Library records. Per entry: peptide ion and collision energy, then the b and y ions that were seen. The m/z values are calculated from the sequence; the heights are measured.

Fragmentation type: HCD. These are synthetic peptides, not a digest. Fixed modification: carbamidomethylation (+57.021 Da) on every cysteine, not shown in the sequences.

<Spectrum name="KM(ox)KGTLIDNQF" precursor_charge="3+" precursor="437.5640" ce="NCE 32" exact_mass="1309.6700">
<mz>166.0863 276.1376 338.1965 394.7386 452.2520 461.2541 509.2735 562.3018 675.3858 788.4698 903.4968</mz>
<intensity>100 14 19 18 32 8 13 8 18 6 9</intensity>
<label>"y1+" "b2+" "b6++" "b7++" "b8++" "b4+" "b9++" "b5+" "b6+" "b7+" "b8+"</label>
</Spectrum>

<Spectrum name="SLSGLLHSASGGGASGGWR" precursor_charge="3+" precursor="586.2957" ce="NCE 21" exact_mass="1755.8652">
<mz>175.1190 201.1234 281.6403 288.1554 374.1803 402.6910 418.2197 446.2070 475.2412 477.2562 505.7669 534.2776 562.2732 562.7884 593.7711 598.3069 633.3104 641.8229 650.3130 690.3318 706.8551 735.3658 747.3533 778.8818 804.3748 866.4730 891.4067 953.5051 1049.4760 1067.5480 1124.5695 1195.6066</mz>
<intensity>2 23 2 3 2 1 2 1 11 2 2 3 19 6 4 7 5 5 8 3 3 14 4 100 4 4 2 3 2 1 2 1</intensity>
<label>"y1+" "b2+" "y5++" "b3+" "y8++" "y9++" "y3+" "y10++" "y4+" "b10++" "b11++" "b12++" "y5+" "b13++" "y13++" "b14++" "y6+" "b15++" "y14++" "y7+" "y15++" "y16++" "y8+" "y17++" "y9+" "b9+" "y10+" "b10+" "y12+" "b12+" "b13+" "b14+"</label>
</Spectrum>

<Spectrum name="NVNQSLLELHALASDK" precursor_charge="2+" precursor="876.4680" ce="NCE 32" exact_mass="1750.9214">
<mz>147.1128 214.1186 262.1397 328.1616 349.1718 420.2089 456.2201 492.2614 533.2930 543.2521 548.8035 604.3301 605.3455 610.3251 648.8615 656.3362 712.8908 741.3890 769.4203 769.9123 819.4465 854.4730 898.4629 983.5156 1011.5469 1096.5997 1148.6058 1209.6837 1219.6429 1296.7158 1332.7271 1403.7642 1424.7744 1490.7961 1538.8173 1605.8231</mz>
<intensity>16 85 21 31 43 48 21 2 36 17 5 57 5 3 9 10 9 74 8 48 8 62 5 77 4 100 10 53 14 90 9 7 20 1 40 2</intensity>
<label>"y1+" "b2+" "y2+" "b3+" "y3+" "y4+" "b4+" "y9++" "y5+" "b5+" "y10++" "y6+" "y11++" "b11++" "y12++" "b6+" "y13++" "y7+" "b7+" "y14++" "y15++" "y8+" "b8+" "y9+" "b9+" "y10+" "b10+" "y11+" "b11+" "y12+" "b12+" "b13+" "y13+" "b14+" "y14+" "b15+"</label>
</Spectrum>

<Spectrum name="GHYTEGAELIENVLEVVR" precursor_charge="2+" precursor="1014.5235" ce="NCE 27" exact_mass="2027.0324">
<mz>175.1190 195.0876 274.1874 358.1510 373.2558 459.1987 502.2984 588.2413 615.3824 645.2627 714.4509 716.2998 828.4938 845.3424 917.4833 957.5364 958.4265 986.0128 1070.6205 1071.5105 1183.7045 1200.5531 1312.7471 1383.7842 1413.6644 1440.8057 1526.7485 1569.8483 1655.7911 1670.8960 1754.8595 1833.9592 1853.9280</mz>
<intensity>22 100 13 76 18 28 18 36 17 11 6 31 18 33 5 47 19 3 44 24 37 8 38 14 7 49 7 22 6 39 4 26 5</intensity>
<label>"y1+" "b2+" "y2+" "b3+" "y3+" "b4+" "y4+" "b5+" "y5+" "b6+" "y6+" "b7+" "y7+" "b8+" "y16++" "y8+" "b9+" "y17++" "y9+" "b10+" "y10+" "b11+" "y11+" "y12+" "b13+" "y13+" "b14+" "y14+" "b15+" "y15+" "b16+" "y16+" "b17+"</label>
</Spectrum>

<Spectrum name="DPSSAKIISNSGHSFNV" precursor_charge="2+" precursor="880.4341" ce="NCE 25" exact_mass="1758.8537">
<mz>213.0870 232.1292 300.1190 379.1976 387.1510 458.1881 466.2296 586.2831 603.2885 647.8229 651.8437 660.3100 687.3622 691.3389 699.3672 730.8782 747.3420 764.8732 774.3943 812.4512 821.8947 822.9207 861.3849 899.4833 948.4170 1013.5262 1061.5011 1100.5582 1157.5797 1174.5851 1294.6385 1302.6801 1373.7172</mz>
<intensity>1 3 2 2 1 4 2 4 3 9 1 3 1 15 9 3 5 16 5 12 20 100 3 2 13 1 9 1 3 7 2 2 1</intensity>
<label>"b2+" "y2+" "b3+" "y3+" "b4+" "b5+" "y4+" "b6+" "y5+" "b13++" "y12++" "y6+" "y13++" "b14++" "b7+" "y14++" "y7+" "b15++" "y15++" "b8+" "b16++" "y16++" "y8+" "b9+" "y9+" "b10+" "y10+" "b11+" "b12+" "y11+" "b13+" "y12+" "y13+"</label>
</Spectrum>

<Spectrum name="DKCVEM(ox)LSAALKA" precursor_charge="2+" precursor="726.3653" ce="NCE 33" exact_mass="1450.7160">
<mz>218.1499 244.1292 331.2340 390.1568 402.2711 404.1598 446.6988 473.3082 490.2148 503.2282 525.7333 560.3402 561.2519 604.8043 632.2708 668.8518 673.4243 681.8414 779.3062 820.4597 892.3903 949.5023 979.4223 1048.5707 1050.4595 1121.4966 1208.6013 1234.5806</mz>
<intensity>100 39 20 7 13 45 3 9 8 16 4 13 2 2 7 4 6 1 5 6 6 14 3 8 5 14 9 6</intensity>
<label>"y2+" "b2+" "y3+" "b6++" "y4+" "b3+" "b7++" "y5+" "b8++" "b4+" "b9++" "y6+" "b10++" "y11++" "b5+" "y12++" "y7+" "b12++" "b6+" "y8+" "b7+" "y9+" "b8+" "y10+" "b9+" "b10+" "y11+" "b11+"</label>
</Spectrum>